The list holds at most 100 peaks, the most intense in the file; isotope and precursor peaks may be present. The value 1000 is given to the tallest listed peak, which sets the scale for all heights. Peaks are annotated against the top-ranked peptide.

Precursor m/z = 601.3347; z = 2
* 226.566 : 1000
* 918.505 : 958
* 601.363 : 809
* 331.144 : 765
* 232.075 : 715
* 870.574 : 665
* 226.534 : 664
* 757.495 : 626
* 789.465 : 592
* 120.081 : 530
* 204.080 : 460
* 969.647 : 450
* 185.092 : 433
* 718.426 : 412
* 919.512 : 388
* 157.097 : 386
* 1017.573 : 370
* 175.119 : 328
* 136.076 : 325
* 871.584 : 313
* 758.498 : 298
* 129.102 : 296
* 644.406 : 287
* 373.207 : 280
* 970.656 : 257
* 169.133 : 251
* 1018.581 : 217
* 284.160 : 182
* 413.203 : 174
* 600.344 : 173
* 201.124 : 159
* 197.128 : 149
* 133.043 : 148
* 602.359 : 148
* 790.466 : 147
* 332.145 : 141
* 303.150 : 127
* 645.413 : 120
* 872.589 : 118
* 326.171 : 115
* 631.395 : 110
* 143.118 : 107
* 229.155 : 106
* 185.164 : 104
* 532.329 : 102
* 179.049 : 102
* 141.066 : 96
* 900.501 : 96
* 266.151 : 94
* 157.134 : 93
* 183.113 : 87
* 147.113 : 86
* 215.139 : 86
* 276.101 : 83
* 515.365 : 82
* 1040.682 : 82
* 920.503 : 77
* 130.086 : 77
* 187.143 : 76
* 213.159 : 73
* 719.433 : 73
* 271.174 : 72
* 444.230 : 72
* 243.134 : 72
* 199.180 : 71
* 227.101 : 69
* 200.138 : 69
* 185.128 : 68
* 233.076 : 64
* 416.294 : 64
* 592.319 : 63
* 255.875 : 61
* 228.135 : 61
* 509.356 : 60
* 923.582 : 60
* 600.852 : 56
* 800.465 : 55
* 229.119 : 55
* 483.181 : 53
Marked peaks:
  918.505 y8
  789.465 y7
  185.092 b2
  718.426 y6
  919.512 y8 isotope
  157.097 a2
  1017.573 y9
  175.119 y1
  1018.581 y9 isotope
  284.160 b3
  413.203 b4
  790.466 y7 isotope
  326.171 int(PVE)
  631.395 y5
  532.329 y4
  900.501 y8-18
  266.151 b3-18
  719.433 y6 isotope
  271.174 y2-17
Proposed sequence: SPVEASVLMLR
Confidence in the match: 99%
Not ruled out: none found
Molecular formula: C52H92N14O16S
Monoisotopic mass: 1200.6536 Da
Precursor error: +1.0 ppm
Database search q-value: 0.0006
From protein: peptidoglycan glycosyltransferase (CBS1_03150, A0ABX5QR04)
Position in protein: 481-491

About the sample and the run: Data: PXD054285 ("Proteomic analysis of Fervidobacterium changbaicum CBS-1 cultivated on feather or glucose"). Sample: Fervidobacterium changbaicum. Bead-beating protein extraction, short SDS-PAGE migration, single band excision, cysteine alkylation, trypsin digestion; Exploris 480 data-dependent acquisition, label-free spectral counting. Sample details: strain: CBS-1; genome: CP026721. The proteins underwent trypsin digestion. These spectra were measured on Orbitrap Exploris 480.